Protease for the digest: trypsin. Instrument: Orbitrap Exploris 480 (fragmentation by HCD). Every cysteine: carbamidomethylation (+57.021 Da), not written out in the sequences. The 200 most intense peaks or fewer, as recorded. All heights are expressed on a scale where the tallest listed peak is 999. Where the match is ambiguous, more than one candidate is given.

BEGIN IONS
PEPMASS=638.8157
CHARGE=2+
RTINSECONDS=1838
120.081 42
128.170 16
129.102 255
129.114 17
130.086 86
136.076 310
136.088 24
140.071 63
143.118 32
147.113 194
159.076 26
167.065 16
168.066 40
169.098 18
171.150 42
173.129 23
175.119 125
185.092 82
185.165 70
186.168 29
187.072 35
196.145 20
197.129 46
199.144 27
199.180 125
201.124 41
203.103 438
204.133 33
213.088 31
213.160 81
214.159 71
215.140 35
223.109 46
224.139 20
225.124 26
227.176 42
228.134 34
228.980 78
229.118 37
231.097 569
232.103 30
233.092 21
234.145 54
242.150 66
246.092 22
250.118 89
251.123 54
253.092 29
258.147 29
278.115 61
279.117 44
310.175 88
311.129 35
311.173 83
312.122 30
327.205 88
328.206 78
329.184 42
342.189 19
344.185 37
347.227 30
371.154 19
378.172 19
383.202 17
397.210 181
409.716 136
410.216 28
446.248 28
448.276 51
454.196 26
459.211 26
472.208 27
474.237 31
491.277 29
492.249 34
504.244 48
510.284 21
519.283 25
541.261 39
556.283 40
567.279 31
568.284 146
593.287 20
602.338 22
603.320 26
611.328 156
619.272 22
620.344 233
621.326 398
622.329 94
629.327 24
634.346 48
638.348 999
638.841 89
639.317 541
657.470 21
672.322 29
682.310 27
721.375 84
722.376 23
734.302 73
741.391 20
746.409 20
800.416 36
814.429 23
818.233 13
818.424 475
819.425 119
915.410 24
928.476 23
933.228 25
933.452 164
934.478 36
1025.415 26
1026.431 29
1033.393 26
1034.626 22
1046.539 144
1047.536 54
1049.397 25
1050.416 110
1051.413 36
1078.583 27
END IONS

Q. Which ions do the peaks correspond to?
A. 147.11: y1+ +K, 234.15: y2+ +S, 347.23: y3+ +L, 448.28: y4+ +T, 634.35: y6+ +GE, 721.38: y7+ +S, 818.42: y8+ +P, 409.72: y8++, 933.45: y9+ +D, 1046.54: y10+ +I, 231.10: b2+ +TE, 344.19: b3+ +I, 459.21: b4+ +D, 129.10: y1-H2O+, 130.09: y1-NH3+, 800.42: y8-H2O+, 213.09: b2-H2O+, 682.31: b7-H2O+, 203.10: a2+, 371.15: internal PSGE, 232.10: b2+ 13C, 410.22: y8++ 13C, 722.38: y7+ 13C, 819.43: y8+ 13C, 1047.54: y10+ 13C

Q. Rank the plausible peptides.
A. TEIDPSGETLSK
ID confidence: 99%

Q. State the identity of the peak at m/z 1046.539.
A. m/z 1046.539 corresponds to y10+, i.e. the last 10 residues (IDPSGETLSK), charge 1+.

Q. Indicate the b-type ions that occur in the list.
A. b2, b3 and b4.

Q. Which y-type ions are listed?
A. y1, y2, y3, y4, y6, y7, y8, y9 and y10.